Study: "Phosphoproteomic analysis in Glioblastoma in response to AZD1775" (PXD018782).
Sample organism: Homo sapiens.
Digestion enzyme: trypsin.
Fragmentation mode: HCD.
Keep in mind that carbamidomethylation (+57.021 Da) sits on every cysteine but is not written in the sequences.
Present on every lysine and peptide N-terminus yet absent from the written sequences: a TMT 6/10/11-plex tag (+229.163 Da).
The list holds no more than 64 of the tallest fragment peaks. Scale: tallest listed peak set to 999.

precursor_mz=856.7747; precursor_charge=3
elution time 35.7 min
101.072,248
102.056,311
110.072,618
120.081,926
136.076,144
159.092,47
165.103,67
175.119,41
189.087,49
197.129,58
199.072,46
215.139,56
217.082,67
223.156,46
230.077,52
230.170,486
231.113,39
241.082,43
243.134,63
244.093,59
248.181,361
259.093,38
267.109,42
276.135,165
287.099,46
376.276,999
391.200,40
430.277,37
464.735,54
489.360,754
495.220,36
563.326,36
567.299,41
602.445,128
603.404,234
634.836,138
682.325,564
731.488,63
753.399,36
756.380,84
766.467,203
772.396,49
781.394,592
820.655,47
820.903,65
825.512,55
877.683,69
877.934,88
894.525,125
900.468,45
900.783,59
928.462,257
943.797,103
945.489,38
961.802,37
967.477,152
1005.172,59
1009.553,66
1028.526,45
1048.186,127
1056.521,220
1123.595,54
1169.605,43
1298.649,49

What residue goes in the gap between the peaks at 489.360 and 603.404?
The residue mass of asparagine (N) is 114.043, which matches the gap of 114.044.

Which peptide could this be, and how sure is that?
SSYDVFQLEFNDGAYNIK [very strong, 99%]

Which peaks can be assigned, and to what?
101.072 (immonium Q), 102.056 (immonium E), 120.081 (immonium F), 136.076 (immonium Y), 215.139 (LE-CO internal), 230.077 (ND internal), 230.170 (whole tag), 243.134 (LE internal), 244.093 (DGA internal), 276.135 (FQ internal), 287.099 (NDG internal), 376.276 (y1), 391.200 (YNI internal), 489.360 (y2), 567.299 (b3), 603.404 (y3), 682.325 (b4), 753.399 (a5), 766.467 (y4), 781.394 (b5), 894.525 (y6), 900.468 (a6), 928.462 (b6), 1009.553 (y7), 1028.526 (a7), 1056.521 (b7), 1123.595 (y8), 1169.605 (b8), 1298.649 (b9)

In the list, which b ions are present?
b3, b4, b5, b6, b7, b8 and b9.

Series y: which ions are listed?
y1, y2, y3, y4, y6, y7 and y8.

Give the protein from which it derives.
Fascin (FSCN1, Q16658), residues 409 to 426.